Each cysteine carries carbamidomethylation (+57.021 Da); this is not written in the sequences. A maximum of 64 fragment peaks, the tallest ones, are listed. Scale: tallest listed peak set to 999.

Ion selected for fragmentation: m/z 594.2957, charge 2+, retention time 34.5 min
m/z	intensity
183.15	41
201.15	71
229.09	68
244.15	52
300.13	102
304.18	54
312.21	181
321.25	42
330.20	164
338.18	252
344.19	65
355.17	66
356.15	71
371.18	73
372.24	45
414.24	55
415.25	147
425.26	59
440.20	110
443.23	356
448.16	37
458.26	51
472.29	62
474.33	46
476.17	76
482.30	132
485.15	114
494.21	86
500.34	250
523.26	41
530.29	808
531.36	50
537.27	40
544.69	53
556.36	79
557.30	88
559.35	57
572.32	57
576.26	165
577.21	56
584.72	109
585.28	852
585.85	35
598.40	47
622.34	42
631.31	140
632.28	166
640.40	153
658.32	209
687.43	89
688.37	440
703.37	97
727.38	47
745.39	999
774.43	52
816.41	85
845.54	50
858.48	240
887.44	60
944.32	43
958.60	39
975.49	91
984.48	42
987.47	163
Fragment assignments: y7 at 745.39, prec-H2O++ at 585.28, y4 at 530.29, y6 at 688.37, b4 at 443.23, b5 at 500.34, y8 at 858.48, b7 at 658.32, b3-H2O at 312.21, b3 at 330.20, y9 at 987.47, b7-H2O at 640.40, a4 or y3-H2O at 415.25, y5 at 631.31, b5-H2O at 482.30, b6 at 557.30, y9++ at 494.21, b2 at 201.15, a5 at 472.29, b4-H2O at 425.26, y2 at 304.18, y4 isotope at 531.36, b2-H2O at 183.15
Peptide call: VTELGGTPEER (very strong)
Molecular formula: C49H82N14O20 | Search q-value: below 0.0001 | Protein: Response regulatory domain-containing protein (AB1Y20_011391, A0AB34IPE8) | Protein positions: 431-441 | Measured neutral mass: 1186.577 Da | Residues whose order the peaks leave open: V1-T2, P8-E9, E10-R11

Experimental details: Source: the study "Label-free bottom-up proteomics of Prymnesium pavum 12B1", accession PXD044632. Organism(s): Prymnesium parvum. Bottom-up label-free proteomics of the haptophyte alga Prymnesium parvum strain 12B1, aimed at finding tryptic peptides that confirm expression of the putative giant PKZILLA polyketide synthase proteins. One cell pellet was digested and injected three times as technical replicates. Lyophilized cells lysed in urea/SDS buffer, sonicated, reduced (DTT), alkylated (IAA), trypsin digested; nanoLC C18 (150 mm) 183-min gradient, Orbitrap Fusion positive mode, data-dependent HCD with ion-trap MS2. Experimental condition: strain: 12B1; material: lyophilized cell pellet; extract: tryptic peptides (urea/SDS lysate). The proteins had been digested by trypsin. The spectra come from Orbitrap Fusion, and fragmentation was by CID. Fragment masses are of low resolution, good to about 0.5 m/z.